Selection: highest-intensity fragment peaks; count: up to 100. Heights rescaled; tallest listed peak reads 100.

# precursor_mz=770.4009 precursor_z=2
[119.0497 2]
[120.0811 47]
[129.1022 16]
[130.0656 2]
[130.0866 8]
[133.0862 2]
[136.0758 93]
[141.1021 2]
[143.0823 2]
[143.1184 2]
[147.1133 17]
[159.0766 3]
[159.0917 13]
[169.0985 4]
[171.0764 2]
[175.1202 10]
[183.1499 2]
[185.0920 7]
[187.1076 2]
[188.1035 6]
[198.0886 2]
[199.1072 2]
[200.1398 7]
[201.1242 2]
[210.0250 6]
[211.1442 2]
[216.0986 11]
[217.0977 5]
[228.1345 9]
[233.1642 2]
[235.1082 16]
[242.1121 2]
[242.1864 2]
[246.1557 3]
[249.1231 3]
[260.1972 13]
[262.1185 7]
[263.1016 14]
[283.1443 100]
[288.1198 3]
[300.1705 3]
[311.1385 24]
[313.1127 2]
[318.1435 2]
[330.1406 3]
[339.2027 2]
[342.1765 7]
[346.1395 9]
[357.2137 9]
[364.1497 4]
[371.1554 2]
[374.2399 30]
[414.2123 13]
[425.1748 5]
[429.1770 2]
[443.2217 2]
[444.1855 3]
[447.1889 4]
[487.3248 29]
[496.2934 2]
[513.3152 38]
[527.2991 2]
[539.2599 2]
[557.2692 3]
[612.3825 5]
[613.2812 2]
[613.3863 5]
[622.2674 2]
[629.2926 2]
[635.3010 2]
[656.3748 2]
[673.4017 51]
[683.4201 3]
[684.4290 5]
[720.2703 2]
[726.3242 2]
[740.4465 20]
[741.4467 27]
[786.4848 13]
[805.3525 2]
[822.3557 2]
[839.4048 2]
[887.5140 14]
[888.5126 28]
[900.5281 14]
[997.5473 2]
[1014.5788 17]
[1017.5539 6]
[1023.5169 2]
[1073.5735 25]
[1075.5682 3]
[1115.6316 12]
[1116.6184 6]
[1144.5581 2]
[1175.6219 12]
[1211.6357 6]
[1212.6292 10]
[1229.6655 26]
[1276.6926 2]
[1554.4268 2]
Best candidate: YFNTNNIWLNLK
How sure: 99%
Mods: none; Chemical formula: C73H106N18O19; Monoisotopic mass: 1538.7882 Da; Precursor mass error: -0.6 ppm; Cleavages seen: 10 of 11; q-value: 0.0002; Order not shown by the fragments: Y1-F2
Ion assignments: 147.1133 -> y1; 260.1972 -> y2; 374.2399 -> y3; 487.3248 -> y4; 673.4017 -> y5; 786.4848 -> y6; 900.5281 -> y7; 1014.5788 -> y8; 1115.6316 -> y9; 1229.6655 -> y10; 311.1385 -> b2; 425.1748 -> b3; 129.1022 -> y1-H2O; 130.0866 -> y1-NH3; 242.1864 -> y2-H2O; 357.2137 -> y3-NH3; 656.3748 -> y5-NH3; 997.5473 -> y8-NH3; 1211.6357 -> y10-H2O; 1212.6292 -> y10-NH3; 622.2674 -> b5-H2O; 283.1443 -> a2; 188.1035 -> int. NT-CO; 198.0886 -> int. NT-H2O; 200.1398 -> int. NI-CO; 216.0986 -> int. NT; 228.1345 -> int. NI; 262.1185 -> int. FN; 300.1705 -> int. IW; 330.1406 -> int. NTN; 342.1765 -> int. NNI; 414.2123 -> int. NIW; 443.2217 -> int. TNNI; 444.1855 -> int. NTNN; 527.2991 -> int. NIWL; 120.0811 -> immonium F; 136.0758 -> immonium Y; 159.0917 -> immonium W

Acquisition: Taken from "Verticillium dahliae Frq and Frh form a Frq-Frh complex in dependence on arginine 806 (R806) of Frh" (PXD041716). Sample from Verticillium dahliae JR2. The peptides result from digestion with trypsin. The measurements were made on Q Exactive HF. The peak lists were processed by MaxQuant, which moves fragments of known charge to their 1+ m/z.